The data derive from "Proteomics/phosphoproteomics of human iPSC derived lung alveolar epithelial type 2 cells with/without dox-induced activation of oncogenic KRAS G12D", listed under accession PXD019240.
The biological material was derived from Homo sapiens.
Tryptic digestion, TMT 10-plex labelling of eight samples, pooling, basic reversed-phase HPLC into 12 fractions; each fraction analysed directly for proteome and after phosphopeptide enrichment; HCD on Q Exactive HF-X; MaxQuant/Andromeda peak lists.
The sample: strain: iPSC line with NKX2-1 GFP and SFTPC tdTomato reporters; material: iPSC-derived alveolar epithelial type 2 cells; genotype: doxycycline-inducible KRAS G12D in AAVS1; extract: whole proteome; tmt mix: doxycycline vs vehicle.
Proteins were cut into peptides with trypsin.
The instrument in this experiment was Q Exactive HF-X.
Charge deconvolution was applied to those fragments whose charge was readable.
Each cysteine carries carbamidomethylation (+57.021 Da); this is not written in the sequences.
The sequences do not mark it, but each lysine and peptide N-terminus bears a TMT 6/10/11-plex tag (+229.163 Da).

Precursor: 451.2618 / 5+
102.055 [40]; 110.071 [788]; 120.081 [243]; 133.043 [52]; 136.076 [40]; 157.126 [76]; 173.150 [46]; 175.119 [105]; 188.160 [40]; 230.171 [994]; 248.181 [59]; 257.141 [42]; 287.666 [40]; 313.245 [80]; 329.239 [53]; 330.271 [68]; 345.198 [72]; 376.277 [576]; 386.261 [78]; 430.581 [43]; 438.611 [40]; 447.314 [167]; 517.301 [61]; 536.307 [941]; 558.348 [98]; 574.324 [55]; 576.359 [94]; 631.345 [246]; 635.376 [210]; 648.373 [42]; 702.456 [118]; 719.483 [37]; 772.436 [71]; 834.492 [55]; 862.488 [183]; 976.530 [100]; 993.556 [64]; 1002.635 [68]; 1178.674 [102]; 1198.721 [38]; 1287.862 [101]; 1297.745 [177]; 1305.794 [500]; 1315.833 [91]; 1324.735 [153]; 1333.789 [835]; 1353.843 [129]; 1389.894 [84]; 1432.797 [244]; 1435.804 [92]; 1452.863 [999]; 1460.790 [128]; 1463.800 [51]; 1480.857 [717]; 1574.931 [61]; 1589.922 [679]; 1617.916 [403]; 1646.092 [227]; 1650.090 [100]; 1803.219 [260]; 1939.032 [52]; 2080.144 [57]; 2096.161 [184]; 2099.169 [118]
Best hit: DKCNKFHVCK - 0.99
Molecular formula: C88[13C]16H170N22[15N]4O24S2
Monoisotopic mass: 2251.2741 Da
Mass error: -0.7 ppm
Explained intensity: 67%
Bonds covered: 9 of 9
Protein: Zinc finger CCCH-type antiviral protein 1-like (ZC3HAV1L, Q96H79)
Location: 186-195
Measured neutral mass: 2251.273 Da
Residues the ladder does not order: none
Peak labels: [(110.071, "H immonium"), (120.081, "F immonium"), (133.043, "C(cam) immonium"), (230.171, "tag ion"), (345.198, "b1"), (376.277, "y1"), (536.307, "y2"), (635.376, "y3"), (702.456, "b2"), (772.436, "y4"), (834.492, "a3"), (862.488, "b3"), (976.530, "b4"), (1305.794, "a5"), (1333.789, "b5"), (1452.863, "a6"), (1480.857, "b6"), (1589.922, "a7"), (1617.916, "b7")]